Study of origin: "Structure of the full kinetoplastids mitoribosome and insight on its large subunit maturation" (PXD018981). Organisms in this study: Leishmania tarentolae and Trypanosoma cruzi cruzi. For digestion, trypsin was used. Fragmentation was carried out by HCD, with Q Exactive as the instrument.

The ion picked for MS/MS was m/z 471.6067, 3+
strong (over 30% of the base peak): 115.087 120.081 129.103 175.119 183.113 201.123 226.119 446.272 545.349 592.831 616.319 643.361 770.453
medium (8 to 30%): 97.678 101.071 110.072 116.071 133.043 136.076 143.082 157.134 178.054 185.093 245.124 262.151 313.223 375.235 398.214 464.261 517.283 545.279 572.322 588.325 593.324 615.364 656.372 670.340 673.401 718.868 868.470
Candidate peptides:
#1 KLGLC(cam)APQVALSR 0.99
Calculated mass: 1411.7970 Da
Error: +0.9 ppm
Observed mass: 1411.798 Da
Peak assignments: 446.27 y4 | 643.36 b6 | 201.12 internal-LS | 175.12 y1 | 226.12 internal-PQ | 183.11 internal-LS-H2O | 770.45 y7 | 868.47 b8 | 375.24 y3 | 656.37 y6-NH3 | 262.15 y2 | 673.40 y6 | 133.04 immonium C(cam) | 101.07 immonium Q | 615.36 a6 | 572.32 b5 | 245.12 y2-NH3